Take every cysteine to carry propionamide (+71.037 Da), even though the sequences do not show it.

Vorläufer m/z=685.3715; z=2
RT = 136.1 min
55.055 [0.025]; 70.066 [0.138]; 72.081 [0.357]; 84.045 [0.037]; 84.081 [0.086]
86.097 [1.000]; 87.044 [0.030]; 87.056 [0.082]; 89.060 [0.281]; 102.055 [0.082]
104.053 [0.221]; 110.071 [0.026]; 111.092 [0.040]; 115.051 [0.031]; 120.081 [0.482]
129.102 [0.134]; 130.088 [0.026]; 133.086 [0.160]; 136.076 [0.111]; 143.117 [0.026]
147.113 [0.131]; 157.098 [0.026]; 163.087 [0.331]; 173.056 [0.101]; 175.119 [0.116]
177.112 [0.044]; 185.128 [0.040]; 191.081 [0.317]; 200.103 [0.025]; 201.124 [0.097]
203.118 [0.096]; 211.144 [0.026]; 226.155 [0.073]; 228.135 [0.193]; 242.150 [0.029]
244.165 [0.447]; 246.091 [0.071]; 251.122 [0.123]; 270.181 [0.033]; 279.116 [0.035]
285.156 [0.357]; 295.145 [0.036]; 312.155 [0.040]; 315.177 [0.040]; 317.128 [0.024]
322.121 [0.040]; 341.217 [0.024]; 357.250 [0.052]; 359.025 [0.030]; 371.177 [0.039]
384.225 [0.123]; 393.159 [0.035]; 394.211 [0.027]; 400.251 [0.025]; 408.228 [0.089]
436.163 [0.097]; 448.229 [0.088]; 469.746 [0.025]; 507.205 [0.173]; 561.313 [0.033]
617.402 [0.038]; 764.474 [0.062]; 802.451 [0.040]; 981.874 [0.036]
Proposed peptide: [+43.0058]-FMNAVFFLLPK - 90%
Molecular formula: C68H100N14O14S | Calculated monoisotopic mass: 1368.7264 Da | Share of listed intensity explained: 67% | Backbone bonds with an ion: 9 of 10 | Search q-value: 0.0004 | Protein: DNA-dependent protein kinase catalytic subunit (PRKDC, P78527) | Location: 2378-2388 | Species: Homo sapiens | Residues whose order the peaks leave open: F7-L8
Peaks accounted for: 70.07 is imm. P, 72.08 is imm. V, 84.08 is imm. K-NH3, 86.10 is imm. L/I, 87.06 is imm. N, 104.05 is imm. M, 120.08 is imm. F, 129.10 is y1-H2O, 130.09 is y1-NH3, 147.11 is y1, 163.09 is a1, 191.08 is b1, 211.14 is int(LP), 226.16 is y2-H2O, 244.17 is y2, 246.09 is int(MN), 285.16 is int(NAV), 295.15 is int(FF), 317.13 is int(MNA), 322.12 is b2, 357.25 is y3, 394.21 is int(VFF), 408.23 is int(FFL), 436.16 is b3, 507.21 is b4, 617.40 is y5, 764.47 is y6

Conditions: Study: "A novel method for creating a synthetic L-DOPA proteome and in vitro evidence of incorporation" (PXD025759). This one is from Homo sapiens. The sample: strain: SH-SY5Y; material: cell lysate tryptic digest (pooled, untreated cells); treatment: none (unconverted control digest); dose: none. The peptides come from proteins digested with trypsin. MS/MS acquired on Q Exactive.